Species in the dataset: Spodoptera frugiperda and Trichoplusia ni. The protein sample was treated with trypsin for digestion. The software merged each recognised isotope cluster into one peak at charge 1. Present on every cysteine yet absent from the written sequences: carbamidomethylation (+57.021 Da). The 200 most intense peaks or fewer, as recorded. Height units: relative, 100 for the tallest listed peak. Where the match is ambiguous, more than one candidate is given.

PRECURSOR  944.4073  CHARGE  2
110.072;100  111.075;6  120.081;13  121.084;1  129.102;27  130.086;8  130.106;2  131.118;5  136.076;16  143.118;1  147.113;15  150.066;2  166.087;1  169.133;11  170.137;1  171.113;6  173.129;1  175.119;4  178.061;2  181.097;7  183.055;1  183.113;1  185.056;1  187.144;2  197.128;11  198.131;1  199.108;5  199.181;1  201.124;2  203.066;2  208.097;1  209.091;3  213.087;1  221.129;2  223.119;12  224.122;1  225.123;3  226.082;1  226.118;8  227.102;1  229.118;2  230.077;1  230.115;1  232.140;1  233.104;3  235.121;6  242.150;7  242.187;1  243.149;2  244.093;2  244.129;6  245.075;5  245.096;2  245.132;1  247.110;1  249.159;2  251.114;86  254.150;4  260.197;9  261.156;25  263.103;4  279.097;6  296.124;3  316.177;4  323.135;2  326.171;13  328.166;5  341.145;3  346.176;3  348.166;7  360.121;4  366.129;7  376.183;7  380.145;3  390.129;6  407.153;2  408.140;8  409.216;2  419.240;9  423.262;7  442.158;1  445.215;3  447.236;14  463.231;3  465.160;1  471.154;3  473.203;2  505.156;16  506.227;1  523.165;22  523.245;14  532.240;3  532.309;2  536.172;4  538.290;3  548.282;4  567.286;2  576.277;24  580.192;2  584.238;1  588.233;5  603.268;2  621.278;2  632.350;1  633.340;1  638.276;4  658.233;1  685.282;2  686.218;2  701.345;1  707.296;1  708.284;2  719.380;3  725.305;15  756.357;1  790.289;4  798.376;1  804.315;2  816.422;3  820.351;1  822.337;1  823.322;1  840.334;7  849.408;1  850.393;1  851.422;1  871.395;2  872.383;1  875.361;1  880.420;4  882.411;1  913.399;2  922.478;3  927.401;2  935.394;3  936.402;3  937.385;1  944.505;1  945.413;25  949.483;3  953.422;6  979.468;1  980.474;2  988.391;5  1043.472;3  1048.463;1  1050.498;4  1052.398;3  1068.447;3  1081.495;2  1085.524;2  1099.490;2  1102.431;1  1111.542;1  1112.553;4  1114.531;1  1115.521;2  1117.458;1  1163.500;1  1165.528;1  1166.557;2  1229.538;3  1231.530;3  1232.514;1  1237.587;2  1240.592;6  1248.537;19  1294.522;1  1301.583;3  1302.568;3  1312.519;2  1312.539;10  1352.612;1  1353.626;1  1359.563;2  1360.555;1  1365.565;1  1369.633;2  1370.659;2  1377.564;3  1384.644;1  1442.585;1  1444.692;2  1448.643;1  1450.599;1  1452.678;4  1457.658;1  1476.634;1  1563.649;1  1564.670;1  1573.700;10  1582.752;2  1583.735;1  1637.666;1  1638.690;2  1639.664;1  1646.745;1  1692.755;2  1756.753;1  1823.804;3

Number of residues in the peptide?
Number of residues: 16.

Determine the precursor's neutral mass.
Computed: 1886.800 Da. Method: (m/z − 1.00728) × 2.

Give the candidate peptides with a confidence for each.
(ac)-AHPVEPM(ox)DIDSDFDNK
Conf.: very high, 99%

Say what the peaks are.
147.113  y(1)
261.156  y(2)
376.183  y(3)
523.245  y(4)
638.276  y(5)
725.305  y(6)
840.334  y(7)
953.422  y(8)
1068.447  y(9)
1312.539  y(11)
251.114  b(2)
348.166  b(3)
447.236  b(4)
576.277  b(5)
935.394  b(8)
1163.500  b(10)
1365.565  b(12)
129.102  y(1)-H2O
130.086  y(1)-NH3
244.129  y(2)-NH3
506.227  y(4)-NH3
707.296  y(6)-H2O
708.284  y(6)-NH3
936.402  y(8)-NH3
1248.537  y(11)-CH4SO
1294.522  y(11)-H2O
1573.700  y(14)-CH4SO
1756.753  y(15)-H2O
233.104  b(2)-H2O
871.395  b(8)-CH4SO
1232.514  b(11)-H2O
223.119  a(2)
419.240  a(4)
548.282  a(5)
169.133  internal-PV-CO
185.056  internal-DS-H2O
197.128  internal-PV
199.108  internal-EP-CO
201.124  internal-VE-CO
203.066  internal-DS
209.091  internal-EP-H2O
227.102  internal-EP
229.118  internal-VE
230.077  internal-DN
235.121  internal-HP
245.096  internal-PM(ox)
263.103  internal-DF
326.171  internal-PVE
360.121  internal-PM(ox)D
463.231  internal-HPVE
465.160  internal-DSDF
473.203  internal-VEPM(ox)
588.233  internal-PM(ox)DID
685.282  internal-PVEPM(ox)D
110.072  immonium H
120.081  immonium F
111.075  immonium H 13C
121.084  immonium F 13C
130.106  y(1)-H2O 13C
170.137  internal-PV-CO 13C
198.131  internal-PV 13C
224.122  a(2) 13C
245.132  y(2)-NH3 13C